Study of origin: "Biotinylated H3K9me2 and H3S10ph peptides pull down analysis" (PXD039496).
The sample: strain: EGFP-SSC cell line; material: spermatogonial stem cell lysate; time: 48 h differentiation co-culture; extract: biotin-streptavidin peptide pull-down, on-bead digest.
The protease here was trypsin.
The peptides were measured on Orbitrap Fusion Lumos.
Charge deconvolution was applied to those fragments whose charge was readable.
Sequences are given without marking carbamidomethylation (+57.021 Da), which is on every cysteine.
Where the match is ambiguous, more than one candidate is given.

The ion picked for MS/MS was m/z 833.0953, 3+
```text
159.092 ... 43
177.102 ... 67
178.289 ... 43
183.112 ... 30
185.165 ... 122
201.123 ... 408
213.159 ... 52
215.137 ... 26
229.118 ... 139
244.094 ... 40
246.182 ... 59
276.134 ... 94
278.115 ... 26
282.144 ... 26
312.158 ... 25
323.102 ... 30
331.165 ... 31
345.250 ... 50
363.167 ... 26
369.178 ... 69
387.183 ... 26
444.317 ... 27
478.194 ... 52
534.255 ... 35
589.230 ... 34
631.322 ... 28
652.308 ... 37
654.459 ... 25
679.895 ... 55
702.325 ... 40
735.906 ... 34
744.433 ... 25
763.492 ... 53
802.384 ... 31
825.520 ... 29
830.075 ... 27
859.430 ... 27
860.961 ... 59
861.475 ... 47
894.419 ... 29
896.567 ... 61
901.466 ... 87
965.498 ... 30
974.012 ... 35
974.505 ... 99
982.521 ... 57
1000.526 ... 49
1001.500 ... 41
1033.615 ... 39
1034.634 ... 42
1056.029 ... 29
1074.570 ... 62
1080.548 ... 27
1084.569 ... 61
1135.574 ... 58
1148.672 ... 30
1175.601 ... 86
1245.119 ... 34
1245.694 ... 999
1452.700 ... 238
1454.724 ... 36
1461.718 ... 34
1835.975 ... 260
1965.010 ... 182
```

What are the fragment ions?
y2 +VK = 246.182, y3 +V = 345.250, y4 +V = 444.317, y6 +PL = 654.459, y8 +NG = 825.520, y9 +A = 896.567, y10 +H = 1033.615, y12 +PD = 1245.694, y13++ +I = 679.895, y16++ +SFQ = 860.961, y17 +D = 1835.975, y18++ +Q = 982.521, y19++ +F = 1056.029, y20++ +G = 1084.569, b2 +DI = 229.118, b4 +TG = 387.183, b5 +F = 534.255, y18-NH3++ = 974.012, b3-H2O = 312.158, b4-H2O = 369.178, a2 = 201.123, int LV-CO = 185.165, int LV = 213.159, int IT = 215.137, int QD = 244.094, int FQ = 276.134, int SFQ = 363.167, int FQDS = 478.194

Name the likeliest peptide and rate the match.
DITGFQDSFQIPDHANGPLVVVK
Match confidence: very high
Other possibilities: none close

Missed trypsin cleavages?
None were missed.

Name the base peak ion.
m/z 1245.694 is assigned as y12, that is, the last 12 residues (PDHANGPLVVVK), charge 1+.

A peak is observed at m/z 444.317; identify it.
The annotation at m/z 444.317 is y4, which stands for the last 4 residues (VVVK), charge 1+.

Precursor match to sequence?
Compared with the calculated m/z (833.0956), the error amounts to -0.3 ppm.